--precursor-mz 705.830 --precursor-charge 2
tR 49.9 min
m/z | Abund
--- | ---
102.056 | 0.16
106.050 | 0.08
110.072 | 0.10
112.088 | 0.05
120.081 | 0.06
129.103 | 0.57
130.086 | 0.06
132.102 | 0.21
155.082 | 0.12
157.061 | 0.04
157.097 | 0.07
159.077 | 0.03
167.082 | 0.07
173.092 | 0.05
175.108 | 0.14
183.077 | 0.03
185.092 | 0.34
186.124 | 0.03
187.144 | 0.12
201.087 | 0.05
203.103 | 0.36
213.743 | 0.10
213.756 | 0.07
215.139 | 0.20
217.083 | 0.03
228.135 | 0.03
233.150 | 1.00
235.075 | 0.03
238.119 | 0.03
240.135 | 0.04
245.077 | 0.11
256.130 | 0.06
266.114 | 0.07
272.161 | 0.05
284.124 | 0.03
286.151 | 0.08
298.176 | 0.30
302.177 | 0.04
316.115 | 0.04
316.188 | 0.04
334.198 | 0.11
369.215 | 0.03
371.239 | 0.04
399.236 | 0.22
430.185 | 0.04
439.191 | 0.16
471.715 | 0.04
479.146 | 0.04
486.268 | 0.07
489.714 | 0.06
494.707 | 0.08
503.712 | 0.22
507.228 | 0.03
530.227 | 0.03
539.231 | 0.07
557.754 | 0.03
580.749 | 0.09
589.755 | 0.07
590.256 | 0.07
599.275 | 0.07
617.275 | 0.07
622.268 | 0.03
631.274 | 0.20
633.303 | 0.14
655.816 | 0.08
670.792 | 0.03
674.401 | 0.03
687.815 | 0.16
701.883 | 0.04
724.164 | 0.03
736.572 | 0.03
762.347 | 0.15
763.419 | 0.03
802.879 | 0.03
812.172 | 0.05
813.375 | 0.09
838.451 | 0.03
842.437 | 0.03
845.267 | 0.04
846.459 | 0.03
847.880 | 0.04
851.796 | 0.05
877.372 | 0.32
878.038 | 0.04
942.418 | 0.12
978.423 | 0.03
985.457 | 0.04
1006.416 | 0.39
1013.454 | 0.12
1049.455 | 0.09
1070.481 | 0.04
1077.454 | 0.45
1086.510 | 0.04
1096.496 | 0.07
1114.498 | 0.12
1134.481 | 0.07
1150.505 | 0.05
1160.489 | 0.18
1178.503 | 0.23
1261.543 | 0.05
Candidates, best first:
  REISM[+15.9949]EDEATTL [almost certain, 99%]
PTMs: oxidation on M5
Cleavages seen: 10 of 11
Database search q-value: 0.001
Peak annotations: 102.056 [immonium E], 112.088 [immonium R-NH3], 132.102 [y1], 155.082 [internal AT-H2O], 173.092 [internal AT], 175.108 [internal TT-CO], 183.077 [internal EA-H2O], 185.092 [internal TT-H2O], 201.087 [internal EA], 203.103 [internal TT], 215.139 [y2-H2O], 217.083 [internal ED-CO], 233.150 [y2], 235.075 [internal SM[+15.9949]], 245.077 [internal ED], 286.151 [b2], 316.115 [internal DEA], 316.188 [y3-H2O], 334.198 [y3], 371.239 [a3], 399.236 [b3], 430.185 [b7-H2O++], 439.191 [b7++], 479.146 [internal SM[+15.9949]ED], 486.268 [b4], 494.707 [b8-H2O++], 503.712 [b8++], 530.227 [b9-H2O++], 539.231 [b9++], 580.749 [b10-H2O++], 589.755 [b10++], 590.256 [b10++ 13C], 631.274 [b11-H2O++], 633.303 [b5], 762.347 [b6], 813.375 [b7-CH4SO], 877.372 [b7], 942.418 [b8-CH4SO], 978.423 [a8], 1006.416 [b8], 1013.454 [b9-CH4SO], 1049.455 [a9], 1077.454 [b9], 1114.498 [b10-CH4SO], 1150.505 [a10], 1160.489 [b10-H2O], 1178.503 [b10], 1261.543 [b11-H2O]

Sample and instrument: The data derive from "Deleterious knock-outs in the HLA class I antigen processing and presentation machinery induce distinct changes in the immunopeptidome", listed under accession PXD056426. The biological source of the sample is Homo sapiens. The peptides under study were measured in the absence of a protease digestion step. The fragmentation method was HCD, and the measurements were made on Q Exactive HF.